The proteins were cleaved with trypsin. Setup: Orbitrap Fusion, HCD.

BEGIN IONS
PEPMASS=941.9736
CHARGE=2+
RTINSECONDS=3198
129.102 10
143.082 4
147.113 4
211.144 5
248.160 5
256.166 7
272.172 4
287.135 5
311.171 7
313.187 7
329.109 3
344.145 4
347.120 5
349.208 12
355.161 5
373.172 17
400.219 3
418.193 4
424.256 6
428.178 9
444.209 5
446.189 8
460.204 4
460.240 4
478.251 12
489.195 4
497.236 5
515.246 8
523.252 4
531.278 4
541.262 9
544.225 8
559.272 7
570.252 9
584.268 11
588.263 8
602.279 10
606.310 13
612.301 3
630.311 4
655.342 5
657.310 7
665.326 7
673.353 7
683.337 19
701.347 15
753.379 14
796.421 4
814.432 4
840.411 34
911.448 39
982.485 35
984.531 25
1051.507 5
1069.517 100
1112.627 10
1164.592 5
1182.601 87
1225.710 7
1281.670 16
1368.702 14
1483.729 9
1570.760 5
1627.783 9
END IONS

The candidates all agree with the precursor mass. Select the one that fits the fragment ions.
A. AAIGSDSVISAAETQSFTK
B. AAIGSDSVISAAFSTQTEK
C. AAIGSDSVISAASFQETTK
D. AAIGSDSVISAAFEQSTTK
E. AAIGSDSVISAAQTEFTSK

C, which is AAIGSDSVISAASFQETTK. b and y ions matched in the spectrum: 20 for A, 20 for B, 24 for C, 21 for D and 19 for E.

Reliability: confident, 99%
Assignments: 147.113 [y1], 248.160 [y2], 349.208 [y3], 478.251 [y4], 606.310 [y5], 753.379 [y6], 840.411 [y7], 911.448 [y8], 982.485 [y9], 1069.517 [y10], 1182.601 [y11], 1281.670 [y12], 1368.702 [y13], 1483.729 [y14], 1570.760 [y15], 1627.783 [y16], 143.082 [b2], 256.166 [b3], 313.187 [b4], 400.219 [b5], 515.246 [b6], 602.279 [b7], 701.347 [b8], 814.432 [b9], 129.102 [y1-H2O], 460.240 [y4-H2O], 1051.507 [y10-H2O], 1164.592 [y11-H2O], 497.236 [b6-H2O], 584.268 [b7-H2O], 683.337 [b8-H2O], 796.421 [b9-H2O], 673.353 [a8], 347.120 [int(GSDS)], 373.172 [int(IGSD)], 460.204 [int(QETT)]